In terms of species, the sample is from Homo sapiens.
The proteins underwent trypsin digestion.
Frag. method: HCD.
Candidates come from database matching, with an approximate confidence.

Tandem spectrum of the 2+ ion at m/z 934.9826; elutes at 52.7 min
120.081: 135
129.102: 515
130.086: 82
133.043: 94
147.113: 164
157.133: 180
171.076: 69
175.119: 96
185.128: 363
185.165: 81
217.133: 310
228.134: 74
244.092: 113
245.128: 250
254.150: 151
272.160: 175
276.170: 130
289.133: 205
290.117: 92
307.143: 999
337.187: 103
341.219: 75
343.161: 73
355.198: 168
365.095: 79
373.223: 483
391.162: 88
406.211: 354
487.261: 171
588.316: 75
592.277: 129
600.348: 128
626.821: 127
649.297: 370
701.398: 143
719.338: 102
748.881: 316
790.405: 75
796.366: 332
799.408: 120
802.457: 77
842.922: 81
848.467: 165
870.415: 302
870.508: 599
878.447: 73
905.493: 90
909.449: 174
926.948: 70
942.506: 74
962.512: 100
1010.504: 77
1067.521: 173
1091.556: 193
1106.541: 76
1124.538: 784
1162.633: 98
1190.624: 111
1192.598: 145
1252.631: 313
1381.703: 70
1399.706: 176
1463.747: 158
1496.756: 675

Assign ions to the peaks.
- 120.081: Imm-F
- 129.102: y1-H2O
- 130.086: y1-NH3
- 133.043: Imm-C(cam)
- 147.113: y1
- 157.133: a2
- 185.128: b2
- 217.133: PF-CO internal
- 244.092: GGE internal
- 245.128: PF internal
- 254.150: b3-H2O
- 272.160: b3
- 276.170: FK internal
- 289.133: y2-H2O
- 290.117: y2-NH3
- 307.143: y2
- 343.161: GGEV internal
- 355.198: b4-H2O
- 373.223: PFK internal
- 391.162: FGGE internal
- 406.211: y3
- 588.316: PFKGGT internal
- 592.277: y5
- 626.821: y12^2+
- 649.297: y6
- 748.881: y14^2+
- 790.405: y15-H2O^2+
- 796.366: y7
- 799.408: y15^2+
- 842.922: y16^2+
- 878.447: y17^2+
- 909.449: y8
- 942.506: b10-H2O
- 1010.504: y9
- 1067.521: y10
- 1124.538: y11
- 1252.631: y12
- 1381.703: y13-H2O
- 1399.706: y13
- 1463.747: b15
- 1496.756: y14

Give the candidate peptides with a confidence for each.
- LASTPFKGGTLFGGEVC(cam)K, 99%